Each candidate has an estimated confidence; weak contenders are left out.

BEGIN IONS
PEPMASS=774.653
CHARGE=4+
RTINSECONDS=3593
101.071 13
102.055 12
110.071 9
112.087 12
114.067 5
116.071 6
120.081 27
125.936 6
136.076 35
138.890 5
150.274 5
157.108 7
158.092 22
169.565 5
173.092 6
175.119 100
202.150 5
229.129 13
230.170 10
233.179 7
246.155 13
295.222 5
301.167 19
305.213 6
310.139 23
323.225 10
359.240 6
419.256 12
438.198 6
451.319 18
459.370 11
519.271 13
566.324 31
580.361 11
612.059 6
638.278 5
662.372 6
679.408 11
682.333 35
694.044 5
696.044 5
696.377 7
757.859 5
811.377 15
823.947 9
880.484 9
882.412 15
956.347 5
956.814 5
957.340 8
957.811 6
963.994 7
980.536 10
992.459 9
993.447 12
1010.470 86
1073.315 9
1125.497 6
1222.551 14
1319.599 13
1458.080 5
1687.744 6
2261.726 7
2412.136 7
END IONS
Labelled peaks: 175.12 is y1, 246.16 is y2, 359.24 is y3, 519.27 is y4, 682.33 is y5, 811.38 is y6, 882.41 is y7, 1010.47 is y8, 1125.50 is y9, 1222.55 is y10, 1319.60 is y11, 419.26 is b1, 566.32 is b2, 679.41 is b3, 980.54 is b6, 696.04 is b15^3+, 157.11 is y1-H2O, 158.09 is y1-NH3, 229.13 is y2-NH3, 992.46 is y8-H2O, 993.45 is y8-NH3, 823.95 is b11-NH3^2+, 880.48 is b12-NH3^2+, 173.09 is int(TA), 310.14 is int(PPD), 438.20 is int(PPDQ), 638.28 is int(PPDQAE), 101.07 is Q immonium, 102.06 is E immonium, 112.09 is R-NH3 immonium, 120.08 is F immonium, 136.08 is Y immonium, 305.21 is tag ion, 696.38 is b15^3+ isotope
Top candidate: (+304.21)-NFITAEELRRELPPDQAEYC(+57.02)IAR [very strong, 99%]
Modifications: a TMTpro tag on the N-terminus and carbamidomethylation on C20 | Share of listed intensity explained: 73% | Cleavages seen: 15 of 22 | Precursor neutral mass: 3094.583 Da | Order not shown by the fragments: T4-E6, E7-L12

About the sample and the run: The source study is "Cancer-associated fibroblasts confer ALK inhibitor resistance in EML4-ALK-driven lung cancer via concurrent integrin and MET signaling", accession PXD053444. Source species: Homo sapiens. Experimental condition: run type: fraction series; extract: whole proteome (no phospho-enrichment); tmt channels: vehicle (DMSO) or ALK inhibitor (AL1), monoculture or coculture with fibroblasts, 4 replicates each; fraction: 11. Protease for the digest: trypsin. Fragmentation: HCD; instrument: Q Exactive.